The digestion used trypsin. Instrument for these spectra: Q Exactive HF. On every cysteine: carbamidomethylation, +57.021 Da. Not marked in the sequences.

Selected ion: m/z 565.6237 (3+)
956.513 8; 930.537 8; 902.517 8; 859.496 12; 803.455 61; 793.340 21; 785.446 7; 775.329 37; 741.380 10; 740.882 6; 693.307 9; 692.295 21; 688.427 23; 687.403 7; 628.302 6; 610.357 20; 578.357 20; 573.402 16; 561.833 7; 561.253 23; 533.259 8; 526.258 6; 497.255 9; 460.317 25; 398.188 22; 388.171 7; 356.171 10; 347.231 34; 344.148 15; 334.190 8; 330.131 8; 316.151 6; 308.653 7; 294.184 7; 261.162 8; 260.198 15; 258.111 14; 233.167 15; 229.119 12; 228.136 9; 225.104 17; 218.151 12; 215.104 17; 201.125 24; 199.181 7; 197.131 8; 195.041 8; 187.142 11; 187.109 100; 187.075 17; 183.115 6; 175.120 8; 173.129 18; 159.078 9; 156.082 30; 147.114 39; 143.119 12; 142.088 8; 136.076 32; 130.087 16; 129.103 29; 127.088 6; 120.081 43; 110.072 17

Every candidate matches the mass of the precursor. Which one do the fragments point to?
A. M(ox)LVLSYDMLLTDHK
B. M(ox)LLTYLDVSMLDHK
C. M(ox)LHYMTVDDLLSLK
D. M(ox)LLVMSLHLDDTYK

C, peptide M(ox)LHYMTVDDLLSLK. Compare the matched b and y ions: 1 for A, 1 for B, 12 for C and 2 for D.

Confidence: 98%
Peak assignments: y(1)+ = 147.114 | y(2)+ = 260.198 | y(3)+ = 347.231 | y(4)+ = 460.317 | y(5)+ = 573.402 | y(6)+ = 688.427 | y(7)+ = 803.455 | y(8)+ = 902.517 | b(3)+ = 398.188 | b(4)+ = 561.253 | b(5)+ = 692.295 | b(6)+ = 793.340 | y(1)-H2O+ = 129.103 | y(1)-NH3+ = 130.087 | y(7)-H2O+ = 785.446 | b(2)-CH4SO+ = 197.131 | b(3)-CH4SO+ = 334.190 | b(4)-CH4SO+ = 497.255 | b(6)-H2O+ = 775.329 | b(6)-H2O++ = 388.171 | a(4)+ = 533.259 | internal TVD = 316.151 | internal VDD = 330.131 | internal DDL = 344.148 | immonium H = 110.072 | immonium Y = 136.076